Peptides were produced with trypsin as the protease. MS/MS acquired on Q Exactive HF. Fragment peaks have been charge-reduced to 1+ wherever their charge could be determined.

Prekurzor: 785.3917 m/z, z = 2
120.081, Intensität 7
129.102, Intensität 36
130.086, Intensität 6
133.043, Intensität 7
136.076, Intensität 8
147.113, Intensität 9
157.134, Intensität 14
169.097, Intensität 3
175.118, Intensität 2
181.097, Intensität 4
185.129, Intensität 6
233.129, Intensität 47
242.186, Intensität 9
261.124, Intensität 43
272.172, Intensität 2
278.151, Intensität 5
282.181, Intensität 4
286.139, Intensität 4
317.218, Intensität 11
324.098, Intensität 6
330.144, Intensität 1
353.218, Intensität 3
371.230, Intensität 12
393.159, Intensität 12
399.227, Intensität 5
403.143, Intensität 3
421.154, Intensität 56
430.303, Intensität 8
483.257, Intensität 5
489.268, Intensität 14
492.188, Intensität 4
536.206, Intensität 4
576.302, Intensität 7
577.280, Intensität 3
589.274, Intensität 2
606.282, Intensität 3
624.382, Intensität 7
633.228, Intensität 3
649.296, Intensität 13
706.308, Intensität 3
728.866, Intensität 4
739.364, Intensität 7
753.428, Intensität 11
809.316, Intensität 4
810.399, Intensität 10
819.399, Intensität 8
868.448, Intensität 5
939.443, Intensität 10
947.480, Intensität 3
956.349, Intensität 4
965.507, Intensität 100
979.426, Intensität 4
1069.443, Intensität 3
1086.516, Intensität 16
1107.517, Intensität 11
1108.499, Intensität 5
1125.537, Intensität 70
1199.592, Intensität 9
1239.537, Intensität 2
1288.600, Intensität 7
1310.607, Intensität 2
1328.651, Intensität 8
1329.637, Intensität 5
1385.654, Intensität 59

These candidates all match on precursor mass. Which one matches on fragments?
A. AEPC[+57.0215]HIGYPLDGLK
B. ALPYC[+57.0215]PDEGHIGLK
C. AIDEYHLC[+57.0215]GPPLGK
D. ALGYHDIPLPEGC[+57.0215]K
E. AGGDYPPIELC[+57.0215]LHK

B

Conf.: high
What each peak is: 147.113: y1; 317.218: y3; 430.303: y4; 624.382: y6; 753.428: y7; 868.448: y8; 965.507: y9; 483.257: y9^2+; 1125.537: y10; 1288.600: y11; 1385.654: y12; 185.129: b2; 282.181: b3; 129.102: y1-H2O; 130.086: y1-NH3; 242.186: y2-H2O; 1107.517: y10-H2O; 1108.499: y10-NH3; 157.134: a2; 233.129: PY-CO internal; 261.124: PY internal; 421.154: PYC[+57.0215] internal; 649.296: PDEGHI internal; 133.043: C(cam) immonium; 136.076: Y immonium